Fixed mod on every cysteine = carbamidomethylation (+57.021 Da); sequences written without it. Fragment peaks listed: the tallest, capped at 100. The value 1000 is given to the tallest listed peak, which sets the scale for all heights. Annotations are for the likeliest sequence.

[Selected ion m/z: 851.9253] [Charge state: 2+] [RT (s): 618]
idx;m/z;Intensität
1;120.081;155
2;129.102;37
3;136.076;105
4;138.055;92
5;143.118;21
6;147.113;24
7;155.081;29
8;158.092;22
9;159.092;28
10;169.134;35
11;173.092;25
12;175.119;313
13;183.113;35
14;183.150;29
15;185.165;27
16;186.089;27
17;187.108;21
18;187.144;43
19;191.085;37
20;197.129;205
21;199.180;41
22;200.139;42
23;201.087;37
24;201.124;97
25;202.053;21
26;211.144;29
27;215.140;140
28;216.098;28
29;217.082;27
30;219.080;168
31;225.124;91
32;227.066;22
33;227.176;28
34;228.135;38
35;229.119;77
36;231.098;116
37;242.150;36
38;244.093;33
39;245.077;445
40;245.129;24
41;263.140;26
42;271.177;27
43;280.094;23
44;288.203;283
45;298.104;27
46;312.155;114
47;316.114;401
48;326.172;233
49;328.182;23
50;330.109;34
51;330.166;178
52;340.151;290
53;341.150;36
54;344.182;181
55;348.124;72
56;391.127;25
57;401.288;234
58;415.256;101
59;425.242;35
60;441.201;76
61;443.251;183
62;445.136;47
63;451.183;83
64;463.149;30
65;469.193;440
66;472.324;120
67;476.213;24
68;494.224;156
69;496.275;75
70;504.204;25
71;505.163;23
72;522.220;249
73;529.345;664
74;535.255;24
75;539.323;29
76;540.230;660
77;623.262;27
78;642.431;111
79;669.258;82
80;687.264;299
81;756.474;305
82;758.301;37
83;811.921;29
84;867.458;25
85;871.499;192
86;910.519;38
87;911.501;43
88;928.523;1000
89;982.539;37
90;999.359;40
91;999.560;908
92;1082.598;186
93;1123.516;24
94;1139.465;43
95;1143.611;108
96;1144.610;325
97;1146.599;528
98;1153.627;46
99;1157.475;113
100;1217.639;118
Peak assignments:
175.119 → y1
288.203 → y2
401.288 → y3
472.324 → y4
529.345 → y5
642.431 → y6
756.474 → y7
871.499 → y8
928.523 → y9
999.560 → y10
158.092 → y1-NH3
271.177 → y2-NH3
910.519 → y9-H2O
911.501 → y9-NH3
982.539 → y10-NH3
197.129 → b2-CH4SO
312.155 → b3-CH4SO
441.201 → b4-CH4SO
687.264 → b6-NH3
758.301 → b7-NH3
1157.475 → b11-NH3
242.150 → internal IGA
244.093 → internal AGD
298.104 → internal DEA-H2O
316.114 → internal DEA
Possible identities: {"M(+15.99)LDEAQAGDNIGALLR": "very high, 99%"}
PTMs: oxidation on M1
Molecular formula: C70H119N21O26S
Monoisotopic mass: 1701.8356 Da
Precursor error: +0.3 ppm
Cleavages seen: 10 of 15
Observed mass: 1701.836 Da
Stretches of unproven order: M1-Q6

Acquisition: Proteins were proteolysed with trypsin. Run on Q Exactive.